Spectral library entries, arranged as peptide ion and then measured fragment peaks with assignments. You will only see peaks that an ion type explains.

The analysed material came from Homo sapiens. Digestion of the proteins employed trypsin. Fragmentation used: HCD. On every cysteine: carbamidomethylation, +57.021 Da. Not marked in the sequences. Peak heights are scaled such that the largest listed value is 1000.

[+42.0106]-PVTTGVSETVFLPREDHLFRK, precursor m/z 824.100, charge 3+
110.071, 38 <imm(H)>
112.076, 572 <a1>
120.080, 68 <imm(F)>
129.102, 95 <y1-H2O>
130.086, 50 <y1-NH3>
147.113, 54 <y1>
159.113, 145 <internal-VS-CO>
187.107, 120 <internal-VS>
203.103, 64 <internal-TT>
211.144, 488 <a2>
221.128, 102 <b2-H2O>
239.139, 335 <b2>
322.177, 61 <b3-H2O>
340.187, 132 <b3>
423.228, 73 <b4-H2O>
480.248, 68 <b5-H2O>
655.875, 41 <y10^2>
700.422, 107 <y5>
893.995, 56 <y14^2>
937.507, 245 <y15^2>
987.040, 75 <y16^2>
1002.032, 47 <b18-H2O^2>
1002.507, 43 <b18-NH3^2>
1015.546, 337 <y17^2>
1066.067, 327 <y18^2>
1108.094, 44 <y19-NH3^2>
1116.593, 1000 <y19^2>
1166.123, 238 <y20^2>
1166.627, 395 <y20^2 M+1>
Probability: 0.90